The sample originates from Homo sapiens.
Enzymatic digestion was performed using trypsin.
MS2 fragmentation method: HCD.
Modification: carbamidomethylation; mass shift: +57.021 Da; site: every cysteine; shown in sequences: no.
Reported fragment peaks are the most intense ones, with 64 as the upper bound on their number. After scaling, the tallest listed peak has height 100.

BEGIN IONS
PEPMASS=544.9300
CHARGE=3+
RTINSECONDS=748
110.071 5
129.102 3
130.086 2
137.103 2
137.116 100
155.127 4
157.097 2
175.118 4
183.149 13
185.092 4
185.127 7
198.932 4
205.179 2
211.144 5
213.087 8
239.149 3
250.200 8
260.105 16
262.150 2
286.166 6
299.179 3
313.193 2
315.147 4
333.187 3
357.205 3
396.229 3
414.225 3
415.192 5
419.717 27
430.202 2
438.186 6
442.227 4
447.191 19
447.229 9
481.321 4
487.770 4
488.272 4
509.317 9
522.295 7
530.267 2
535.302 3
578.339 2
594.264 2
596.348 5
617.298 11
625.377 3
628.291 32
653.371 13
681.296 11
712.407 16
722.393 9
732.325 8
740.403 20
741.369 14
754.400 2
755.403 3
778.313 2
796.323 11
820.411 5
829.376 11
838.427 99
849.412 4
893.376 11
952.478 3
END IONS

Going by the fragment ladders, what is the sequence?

Neutral mass 1631.768 Da (precursor m/z 544.9300, 3+).

y series, C-terminal end first, starting from the mass of water plus a proton (19.018):
y1 175.118: +156.100 = R
y2 262.150: +87.032 = S
y3 333.187: +71.037 = A
y4 447.229: +114.042 = N
y5 594.264: +147.035 = M(+15.99)
y6 681.296: +87.032 = S
y7 796.323: +115.027 = D
y8 893.376: +97.053 = P
Step from the last y ion to MH+: 739.40 = a gap, not read here

b-ion series, N-terminus onward, starting at 1.007 (a proton):
b? 509.317: +508.310 = a gap, not read here
b? 596.348: +87.031 = S
b? 653.371: +57.023 = G
b? 740.403: +87.032 = S
b? 952.478: +212.075 = a gap that fits D + P (order open)

Partial sequence: {508.310}SGSPDSM[Oxidation]NASR.

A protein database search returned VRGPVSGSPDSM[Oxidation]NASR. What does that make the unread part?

Gap 508.310 -> VRGPV (508.312)
Total: 1631.769 Da calculated, 1631.768 Da from the precursor.

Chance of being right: 0.99
Marked peaks: 175.12 [y1], 239.15 [b2-NH3], 262.15 [y2], 333.19 [y3], 415.19 [y8-CH4SO^2], 430.20 [y4-NH3], 438.19 [y8-H2O^2], 447.19 [y8^2], 447.23 [y4], 481.32 [a5], 509.32 [b5], 530.27 [y5-CH4SO], 578.34 [b6-H2O], 594.26 [y5], 596.35 [b6], 617.30 [y6-CH4SO], 625.38 [a7], 653.37 [b7], 681.30 [y6], 712.41 [a8], 722.39 [b8-H2O], 732.33 [y7-CH4SO], 740.40 [b8], 778.31 [y7-H2O], 796.32 [y7], 829.38 [y8-CH4SO], 893.38 [y8], 952.48 [b10]